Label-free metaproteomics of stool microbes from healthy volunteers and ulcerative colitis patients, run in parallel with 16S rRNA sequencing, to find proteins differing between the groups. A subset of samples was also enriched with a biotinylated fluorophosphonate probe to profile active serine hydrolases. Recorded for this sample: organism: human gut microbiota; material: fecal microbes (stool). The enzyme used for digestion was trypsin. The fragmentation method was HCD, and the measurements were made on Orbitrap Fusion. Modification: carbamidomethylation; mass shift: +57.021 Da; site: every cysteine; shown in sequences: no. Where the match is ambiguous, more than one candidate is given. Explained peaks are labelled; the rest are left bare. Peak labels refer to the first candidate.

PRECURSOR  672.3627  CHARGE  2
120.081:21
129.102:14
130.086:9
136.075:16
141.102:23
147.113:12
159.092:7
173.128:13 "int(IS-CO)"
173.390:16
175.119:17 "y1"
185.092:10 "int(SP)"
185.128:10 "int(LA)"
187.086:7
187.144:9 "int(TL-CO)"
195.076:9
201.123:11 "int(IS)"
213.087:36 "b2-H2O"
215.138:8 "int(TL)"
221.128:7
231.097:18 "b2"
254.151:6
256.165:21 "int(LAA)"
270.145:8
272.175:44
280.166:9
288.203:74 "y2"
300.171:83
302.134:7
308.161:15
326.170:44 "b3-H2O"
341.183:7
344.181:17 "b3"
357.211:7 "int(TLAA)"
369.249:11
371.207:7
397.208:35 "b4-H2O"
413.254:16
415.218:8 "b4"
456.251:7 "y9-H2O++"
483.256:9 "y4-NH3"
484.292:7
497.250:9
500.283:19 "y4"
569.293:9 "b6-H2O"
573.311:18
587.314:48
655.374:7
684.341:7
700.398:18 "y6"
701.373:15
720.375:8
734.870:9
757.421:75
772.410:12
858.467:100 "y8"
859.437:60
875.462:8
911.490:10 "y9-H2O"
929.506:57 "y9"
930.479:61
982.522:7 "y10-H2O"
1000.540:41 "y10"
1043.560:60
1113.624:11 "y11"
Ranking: {"ETLAATGISPDIR": 0.99}
Modifications: none; Formula: C57H98N16O21; Theoretical neutral mass: 1342.7092 Da; Error: +1.2 ppm; Share of listed intensity explained: 45%; Order not fixed by the main ion series: E1-T2, T6-G7, I8-S9, P10-D11